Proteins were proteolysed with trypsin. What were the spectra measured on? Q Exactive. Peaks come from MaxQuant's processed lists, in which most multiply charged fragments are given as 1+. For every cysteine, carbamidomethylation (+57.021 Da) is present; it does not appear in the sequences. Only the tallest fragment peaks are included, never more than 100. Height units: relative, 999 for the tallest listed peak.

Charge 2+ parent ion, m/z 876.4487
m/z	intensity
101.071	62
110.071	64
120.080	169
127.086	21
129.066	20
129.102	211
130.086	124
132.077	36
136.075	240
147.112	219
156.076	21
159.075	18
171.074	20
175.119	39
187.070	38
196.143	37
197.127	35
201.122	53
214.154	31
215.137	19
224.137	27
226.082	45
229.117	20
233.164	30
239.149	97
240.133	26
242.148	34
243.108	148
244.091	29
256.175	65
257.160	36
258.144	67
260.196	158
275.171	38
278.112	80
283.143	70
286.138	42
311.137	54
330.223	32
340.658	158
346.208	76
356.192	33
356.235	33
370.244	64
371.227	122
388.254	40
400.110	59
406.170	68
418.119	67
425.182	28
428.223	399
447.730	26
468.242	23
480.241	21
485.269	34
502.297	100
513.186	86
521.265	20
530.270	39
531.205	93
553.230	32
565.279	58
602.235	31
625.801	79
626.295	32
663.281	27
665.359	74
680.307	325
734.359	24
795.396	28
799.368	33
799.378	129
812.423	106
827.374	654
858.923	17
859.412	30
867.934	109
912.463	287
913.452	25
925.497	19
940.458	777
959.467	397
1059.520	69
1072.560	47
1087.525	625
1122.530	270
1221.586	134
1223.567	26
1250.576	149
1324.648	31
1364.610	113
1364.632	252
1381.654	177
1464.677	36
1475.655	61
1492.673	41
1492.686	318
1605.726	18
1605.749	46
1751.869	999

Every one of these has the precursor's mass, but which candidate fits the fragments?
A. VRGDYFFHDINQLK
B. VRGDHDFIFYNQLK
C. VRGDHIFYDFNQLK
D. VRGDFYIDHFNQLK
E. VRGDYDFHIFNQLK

B = VRGDHDFIFYNQLK.

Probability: 0.99
Assigned peaks: y1 = 147.11, y2 = 260.20, y3 = 388.25, y4 = 502.30, y5 = 665.36, y6 = 812.42, y7 = 925.50, y10 = 1324.65, b2 = 256.18, b4 = 428.22, b5 = 565.28, b6 = 680.31, b7 = 827.37, b8 = 940.46, b9 = 1087.53, b10 = 1250.58, b10++ = 625.80, b11 = 1364.63, b12 = 1492.69, y1-H2O = 129.10, y1-NH3 = 130.09, y3-H2O = 370.24, y3-NH3 = 371.23, y4-NH3 = 485.27, y6-NH3 = 795.40, b2-NH3 = 239.15, b6-NH3 = 663.28, b12-NH3 = 1475.66, a7 = 799.38, a8 = 912.46, precursor-NH3++ = 867.93, precursor = 1751.87, internal QL-CO = 214.15, internal QL = 242.15, internal NQ = 243.11, internal YN = 278.11, internal FY-CO = 283.14, internal FY = 311.14, internal NQL = 356.19, internal YNQ = 406.17, internal FYN = 425.18, Q immonium = 101.07, H immonium = 110.07, F immonium = 120.08, Y immonium = 136.08